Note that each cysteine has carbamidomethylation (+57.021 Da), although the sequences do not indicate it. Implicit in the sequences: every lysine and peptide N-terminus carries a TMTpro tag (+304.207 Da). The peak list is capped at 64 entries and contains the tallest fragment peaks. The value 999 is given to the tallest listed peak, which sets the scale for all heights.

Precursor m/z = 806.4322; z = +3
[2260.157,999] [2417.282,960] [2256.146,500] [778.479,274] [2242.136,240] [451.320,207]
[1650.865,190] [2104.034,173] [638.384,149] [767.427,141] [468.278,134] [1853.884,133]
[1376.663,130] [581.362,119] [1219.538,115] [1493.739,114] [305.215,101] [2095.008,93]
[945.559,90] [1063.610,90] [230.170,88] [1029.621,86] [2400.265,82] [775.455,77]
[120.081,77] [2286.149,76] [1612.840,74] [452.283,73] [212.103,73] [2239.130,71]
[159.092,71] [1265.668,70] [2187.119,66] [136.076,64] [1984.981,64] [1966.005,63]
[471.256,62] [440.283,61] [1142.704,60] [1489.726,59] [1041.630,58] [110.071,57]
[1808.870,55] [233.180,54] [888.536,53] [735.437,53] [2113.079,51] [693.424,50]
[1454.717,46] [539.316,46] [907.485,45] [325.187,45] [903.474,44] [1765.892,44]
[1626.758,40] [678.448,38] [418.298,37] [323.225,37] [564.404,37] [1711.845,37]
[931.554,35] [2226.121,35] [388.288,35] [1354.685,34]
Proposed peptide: FSIDTNGISDYSLNIK plus a sodium ion in place of a proton (+21.982 Da), site not determined
Match confidence: good
Species: Rattus norvegicus
Observed mass: 2416.275 Da
Ions assigned: 120.081 Imm-F; 136.076 Imm-Y; 305.215 whole tag; 451.320 y1; 452.283 b1; 539.316 b2; 564.404 y2; 678.448 y3; 767.427 b4; 1041.630 y6; 1265.668 y8; 1376.663 b10; 1626.758 b12; 1650.865 y12; 1765.892 y13; 1853.884 b14; 1966.005 y15; 2417.282 p

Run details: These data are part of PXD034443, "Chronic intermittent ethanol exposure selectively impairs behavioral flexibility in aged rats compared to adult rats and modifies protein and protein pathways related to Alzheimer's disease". Species of origin: Rattus norvegicus. The sample: material: hippocampus; time: aged (70 weeks old at start); tmt mix: ethanol gavage and water gavage rats; fraction: 9. The protein sample was treated with trypsin for digestion. Mass spectrometer: Q Exactive HF.